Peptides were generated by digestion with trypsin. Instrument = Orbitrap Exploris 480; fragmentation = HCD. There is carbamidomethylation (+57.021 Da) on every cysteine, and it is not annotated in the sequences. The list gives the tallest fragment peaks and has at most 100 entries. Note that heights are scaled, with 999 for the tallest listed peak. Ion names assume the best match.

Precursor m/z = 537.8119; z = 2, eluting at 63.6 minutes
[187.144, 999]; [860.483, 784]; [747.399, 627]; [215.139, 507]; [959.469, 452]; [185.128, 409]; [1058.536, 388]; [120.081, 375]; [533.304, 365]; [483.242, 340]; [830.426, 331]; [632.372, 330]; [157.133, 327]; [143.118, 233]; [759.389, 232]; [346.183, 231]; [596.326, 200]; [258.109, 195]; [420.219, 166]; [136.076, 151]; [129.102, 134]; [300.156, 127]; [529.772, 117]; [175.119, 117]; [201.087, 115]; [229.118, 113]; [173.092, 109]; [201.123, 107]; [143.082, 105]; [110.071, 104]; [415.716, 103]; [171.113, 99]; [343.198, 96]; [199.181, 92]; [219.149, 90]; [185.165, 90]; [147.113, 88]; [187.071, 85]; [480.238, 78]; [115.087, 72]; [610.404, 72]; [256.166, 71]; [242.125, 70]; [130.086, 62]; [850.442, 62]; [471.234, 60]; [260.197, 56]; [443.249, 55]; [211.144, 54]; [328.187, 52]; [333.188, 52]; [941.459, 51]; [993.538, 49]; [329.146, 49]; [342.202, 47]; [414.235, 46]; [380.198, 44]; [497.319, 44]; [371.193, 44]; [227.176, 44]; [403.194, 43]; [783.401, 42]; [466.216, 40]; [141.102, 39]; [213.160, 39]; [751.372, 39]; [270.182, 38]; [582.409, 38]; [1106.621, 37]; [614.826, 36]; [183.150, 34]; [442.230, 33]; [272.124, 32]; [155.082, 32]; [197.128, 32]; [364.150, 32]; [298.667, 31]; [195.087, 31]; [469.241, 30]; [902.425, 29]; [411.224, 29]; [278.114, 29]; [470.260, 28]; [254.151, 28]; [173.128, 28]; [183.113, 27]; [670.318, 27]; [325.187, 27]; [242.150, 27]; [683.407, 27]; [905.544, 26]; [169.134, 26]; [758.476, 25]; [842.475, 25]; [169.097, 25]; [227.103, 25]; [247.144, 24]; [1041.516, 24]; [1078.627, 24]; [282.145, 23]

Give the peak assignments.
{"y1": 175.119, "y3": 333.188, "y4": 420.219, "y5": 533.304, "y6": 632.372, "y7": 747.399, "y8": 860.483, "b2": 215.139, "b4": 443.249, "y4-NH3": 403.194, "y8-H2O": 842.475, "b2-H2O": 197.128, "a2": 187.144, "int. LDV": 328.187, "int. LLD": 342.202}

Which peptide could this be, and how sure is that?
1. TLLDVISGTR | very strong
Probable second peptide in the scan: IAAEGIVEAYIHGGGR [z=3] - b2 185.128, b3 256.166, y4 346.183, b5 442.230, y5 483.242, y6 596.326, y7 759.389, y8 830.426, y9 959.469, y10 1058.536